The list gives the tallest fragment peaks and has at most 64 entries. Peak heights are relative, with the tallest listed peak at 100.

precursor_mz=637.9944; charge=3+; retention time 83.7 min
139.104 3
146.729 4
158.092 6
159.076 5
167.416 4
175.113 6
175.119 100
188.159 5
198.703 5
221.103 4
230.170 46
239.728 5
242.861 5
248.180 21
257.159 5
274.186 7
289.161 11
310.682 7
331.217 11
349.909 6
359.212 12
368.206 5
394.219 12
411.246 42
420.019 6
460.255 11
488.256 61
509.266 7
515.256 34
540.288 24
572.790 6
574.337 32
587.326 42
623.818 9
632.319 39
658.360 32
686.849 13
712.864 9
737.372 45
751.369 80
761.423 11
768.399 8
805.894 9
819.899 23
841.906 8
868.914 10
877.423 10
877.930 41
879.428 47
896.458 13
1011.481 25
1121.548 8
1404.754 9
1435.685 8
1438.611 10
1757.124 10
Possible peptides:
#1 (+229.16)-EEVASRDQEVEHVR - 0.99
Mods: a TMT 6/10/11-plex tag on the N-terminus | Molecular formula: C76[13C]4H131N24[15N]O29 | Theoretical neutral mass: 1910.9649 Da | Precursor mass error: -1.8 ppm | Bond coverage: 11 of 13 | Protein match: Cingulin (CGN, Q9P2M7) | Species: Homo sapiens | Residues the ladder does not order: S5-R6, E9-V10
Explained peaks: y1-17 = 158.09; internal-AS = 159.08; y1 = 175.12; whole tag = 230.17; y2-17 = 257.16; y2 = 274.19; a1 = 331.22; b1 = 359.21; y3-17 = 394.22; y3 = 411.25; a2 = 460.26; b2 = 488.26; y4 = 540.29; b8^2 = 572.79; b3 = 587.33; prec-17^3 = 632.32; b4 = 658.36; b10^2 = 686.85; y12^2 = 712.86; b11^2 = 751.37; y6 = 768.40; b12^2 = 819.90; y7-17 = 879.43; y7 = 896.46; y8 = 1011.48

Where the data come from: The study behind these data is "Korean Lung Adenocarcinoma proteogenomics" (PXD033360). The sample was taken from Homo sapiens. Sample details: material: lung tissue; clinical group: never-smoker lung adenocarcinoma without EGFR or ALK alteration; extract: tryptic peptides, high-pH reversed-phase fraction, global proteome; fraction: 17. For digestion, trypsin was used. Mass spectrometer Q Exactive, fragmentation HCD.